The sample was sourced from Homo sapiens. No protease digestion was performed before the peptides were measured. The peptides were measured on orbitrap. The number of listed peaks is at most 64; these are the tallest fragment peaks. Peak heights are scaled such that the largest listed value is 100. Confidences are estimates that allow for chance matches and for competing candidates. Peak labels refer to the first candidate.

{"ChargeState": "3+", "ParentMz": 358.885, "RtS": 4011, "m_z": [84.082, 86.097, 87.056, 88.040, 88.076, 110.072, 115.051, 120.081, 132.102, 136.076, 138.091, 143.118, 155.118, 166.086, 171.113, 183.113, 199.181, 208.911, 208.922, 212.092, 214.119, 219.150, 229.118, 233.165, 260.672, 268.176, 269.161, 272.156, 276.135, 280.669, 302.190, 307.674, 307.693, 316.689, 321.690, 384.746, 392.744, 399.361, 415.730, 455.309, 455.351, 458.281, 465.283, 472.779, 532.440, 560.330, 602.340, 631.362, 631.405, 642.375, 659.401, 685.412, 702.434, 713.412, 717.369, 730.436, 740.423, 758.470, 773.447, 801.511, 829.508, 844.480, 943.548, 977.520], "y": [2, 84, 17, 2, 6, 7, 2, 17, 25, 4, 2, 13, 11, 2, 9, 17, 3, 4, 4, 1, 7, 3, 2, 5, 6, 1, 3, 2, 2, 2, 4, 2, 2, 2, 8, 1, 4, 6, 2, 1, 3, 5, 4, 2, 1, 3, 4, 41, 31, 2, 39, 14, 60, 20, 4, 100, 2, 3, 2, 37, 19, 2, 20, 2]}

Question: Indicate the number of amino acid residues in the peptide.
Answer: Length: 9 residues.

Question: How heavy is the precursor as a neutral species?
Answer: 1073.633 Da [(m/z − 1.00728) × 3].

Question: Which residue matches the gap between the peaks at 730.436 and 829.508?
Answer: A residue mass of 99.068, that of valine (V), matches the observed gap of 99.072.

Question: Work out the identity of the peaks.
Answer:
y1: 132.102
b4: 560.330
b4(2+): 280.669
b5: 659.401
b6: 730.436
b7: 829.508
b8: 943.548
y2-17: 229.118
b2-17: 268.176
b4-17(2+): 272.156
b5-17: 642.375
b5-17(2+): 321.690
b6-17: 713.412
a5: 631.405
a7: 801.511
internal VA-28: 143.118
internal VA: 171.113
internal VN: 214.119
internal FQ: 276.135
imm. K-17: 84.082
imm. L/I: 86.097
imm. N: 87.056
imm. F: 120.081

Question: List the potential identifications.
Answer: KRFQVAVNL (prob. 95%)